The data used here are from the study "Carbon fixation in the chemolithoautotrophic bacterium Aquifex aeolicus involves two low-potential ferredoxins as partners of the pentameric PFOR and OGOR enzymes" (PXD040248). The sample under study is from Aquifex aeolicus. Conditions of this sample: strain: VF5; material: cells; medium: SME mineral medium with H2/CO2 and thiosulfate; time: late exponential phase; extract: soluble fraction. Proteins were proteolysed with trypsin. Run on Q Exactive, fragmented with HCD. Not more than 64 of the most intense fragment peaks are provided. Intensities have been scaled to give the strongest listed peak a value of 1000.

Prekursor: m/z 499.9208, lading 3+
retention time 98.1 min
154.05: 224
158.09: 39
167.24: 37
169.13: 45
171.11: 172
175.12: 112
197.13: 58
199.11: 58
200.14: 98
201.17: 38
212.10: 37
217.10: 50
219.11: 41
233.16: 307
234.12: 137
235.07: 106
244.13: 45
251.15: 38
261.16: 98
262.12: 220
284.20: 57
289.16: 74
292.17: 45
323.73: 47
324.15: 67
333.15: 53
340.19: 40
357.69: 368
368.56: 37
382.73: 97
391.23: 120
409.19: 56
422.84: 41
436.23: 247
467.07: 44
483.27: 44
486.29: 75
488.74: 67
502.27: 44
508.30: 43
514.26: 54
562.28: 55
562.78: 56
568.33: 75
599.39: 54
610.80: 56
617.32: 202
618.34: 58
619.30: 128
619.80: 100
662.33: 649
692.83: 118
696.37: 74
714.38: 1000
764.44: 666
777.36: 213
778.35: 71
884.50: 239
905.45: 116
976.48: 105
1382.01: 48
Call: IFNFAKDPEFGGR (confidence 0.99)
Modified residues: none
Formula: C70H100N18O19
Error: -0.4 ppm
Bond coverage: 10 of 12
Neutral mass: 1496.741 Da
Stretches of unproven order: P8-E9
Fragment assignments: [(158.09, "y(1)-NH3"), (175.12, "y(1)"), (233.16, "a(2)"), (261.16, "b(2)"), (262.12, "FGG internal"), (289.16, "y(3)"), (333.15, "NFA internal"), (436.23, "y(4)"), (488.74, "y(9)++"), (562.28, "y(10)++"), (562.78, "y(10)++ iso1"), (610.80, "y(11)-NH3++"), (619.30, "y(11)++"), (662.33, "y(6)"), (692.83, "y(12)++"), (777.36, "y(7)"), (905.45, "y(8)"), (976.48, "y(9)")]